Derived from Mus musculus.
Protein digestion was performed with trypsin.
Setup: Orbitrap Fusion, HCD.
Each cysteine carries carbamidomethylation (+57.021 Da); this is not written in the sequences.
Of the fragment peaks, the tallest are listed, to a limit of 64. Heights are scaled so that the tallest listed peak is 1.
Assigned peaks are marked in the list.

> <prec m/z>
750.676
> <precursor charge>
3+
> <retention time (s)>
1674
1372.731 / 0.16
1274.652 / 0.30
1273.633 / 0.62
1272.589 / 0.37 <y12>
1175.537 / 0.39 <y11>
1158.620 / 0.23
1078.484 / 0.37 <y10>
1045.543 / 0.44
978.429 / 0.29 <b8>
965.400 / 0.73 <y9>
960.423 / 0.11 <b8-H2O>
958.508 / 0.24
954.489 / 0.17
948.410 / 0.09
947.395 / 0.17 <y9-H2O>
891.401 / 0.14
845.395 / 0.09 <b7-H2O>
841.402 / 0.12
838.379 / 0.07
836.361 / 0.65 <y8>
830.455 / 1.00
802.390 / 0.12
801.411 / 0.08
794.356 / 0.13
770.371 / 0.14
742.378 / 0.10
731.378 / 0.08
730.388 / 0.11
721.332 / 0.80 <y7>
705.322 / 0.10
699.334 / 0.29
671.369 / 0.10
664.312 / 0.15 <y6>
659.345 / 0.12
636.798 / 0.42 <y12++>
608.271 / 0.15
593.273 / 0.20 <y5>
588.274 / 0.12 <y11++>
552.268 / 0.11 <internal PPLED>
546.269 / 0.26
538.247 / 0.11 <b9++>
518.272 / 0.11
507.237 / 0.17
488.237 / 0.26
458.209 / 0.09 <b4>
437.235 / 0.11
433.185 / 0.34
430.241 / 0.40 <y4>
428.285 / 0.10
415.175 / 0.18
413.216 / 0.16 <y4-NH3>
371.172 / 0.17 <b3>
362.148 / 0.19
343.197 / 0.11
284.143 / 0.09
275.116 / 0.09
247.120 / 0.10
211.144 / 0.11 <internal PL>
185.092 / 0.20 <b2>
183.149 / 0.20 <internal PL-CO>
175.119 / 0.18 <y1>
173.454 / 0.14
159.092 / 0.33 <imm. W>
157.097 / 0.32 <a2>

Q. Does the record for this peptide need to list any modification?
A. Yes, the peptide is modified: dioxidation on M16.

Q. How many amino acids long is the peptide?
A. 20 residues long.

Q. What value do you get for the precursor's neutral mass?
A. Subtract 1.00728 from the m/z and multiply the result by 3: 2249.006 Da.

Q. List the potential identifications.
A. SPWSNKYDPPLEDGAM[+31.9898]PSAR
Assignment confidence: fairly high, 90%

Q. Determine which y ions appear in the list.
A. y1, y4, y5, y6, y7, y8, y9, y10, y11 and y12.

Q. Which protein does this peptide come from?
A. F-actin-capping protein subunit beta (Capzb, P47757), residues 73 to 92.

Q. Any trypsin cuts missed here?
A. The peptide has 1, after K6.

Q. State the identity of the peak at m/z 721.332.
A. Assignment for m/z 721.332: y7, i.e. the last 7 residues (GAMPSAR), charge 1+.